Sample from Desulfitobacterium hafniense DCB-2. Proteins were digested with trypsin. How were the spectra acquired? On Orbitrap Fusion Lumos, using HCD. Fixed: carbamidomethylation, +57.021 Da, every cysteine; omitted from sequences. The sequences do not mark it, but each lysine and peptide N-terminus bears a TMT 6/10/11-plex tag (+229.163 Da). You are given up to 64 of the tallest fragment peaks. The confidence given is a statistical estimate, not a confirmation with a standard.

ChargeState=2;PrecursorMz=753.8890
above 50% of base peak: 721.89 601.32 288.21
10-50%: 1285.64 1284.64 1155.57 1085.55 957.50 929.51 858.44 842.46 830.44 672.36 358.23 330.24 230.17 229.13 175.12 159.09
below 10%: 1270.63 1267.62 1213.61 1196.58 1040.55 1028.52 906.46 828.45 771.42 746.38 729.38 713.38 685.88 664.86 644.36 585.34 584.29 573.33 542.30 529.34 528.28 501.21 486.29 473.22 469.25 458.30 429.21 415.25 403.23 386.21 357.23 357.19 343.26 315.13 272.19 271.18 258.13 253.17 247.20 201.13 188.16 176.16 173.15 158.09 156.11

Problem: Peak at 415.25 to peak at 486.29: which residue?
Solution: The two peaks differ by 71.04; this matches alanine (A), residue mass 71.04.

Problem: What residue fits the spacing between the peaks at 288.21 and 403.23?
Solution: Measured gap 115.02 versus residue mass 115.03: a match to aspartate (D).

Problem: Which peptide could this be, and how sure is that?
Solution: QGADAWVM(+15.99)DLR [firm]

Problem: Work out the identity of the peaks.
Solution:
ion	m/z
y1-NH3	158.09
imm(W)	159.09
y1	175.12
cleaved tag	230.17
AW internal	258.13
y2-NH3	271.18
y2	288.21
GADA internal	315.13
a1	330.24
AWV internal	357.19
b1	358.23
y3-NH3	386.21
y3	403.23
b2	415.25
a3	458.30
b3	486.29
a4	573.33
b4-NH3	584.29
y5-CH4SO	585.34
b4	601.32
a5	644.36
b5	672.36
prec-CH4SO^2	721.89
y6-CH4SO	771.42
a6	830.44
y7-CH4SO	842.46
b6	858.44
y7	906.46
a7	929.51
b7	957.50
y9-CH4SO	1028.52
b8-CH4SO	1040.55
y10-CH4SO	1085.55
b9-CH4SO	1155.57

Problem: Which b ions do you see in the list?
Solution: b1, b2, b3, b4, b5, b6 and b7.

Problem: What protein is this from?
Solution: Carboxyl-terminal protease (Dhaf_4427, B8FVN0), residues 224 to 234.

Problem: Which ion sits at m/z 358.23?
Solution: mz=358.23; ion=b1; description=the first residue (Q), charge 1+

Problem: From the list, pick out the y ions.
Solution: y1, y2, y3 and y7.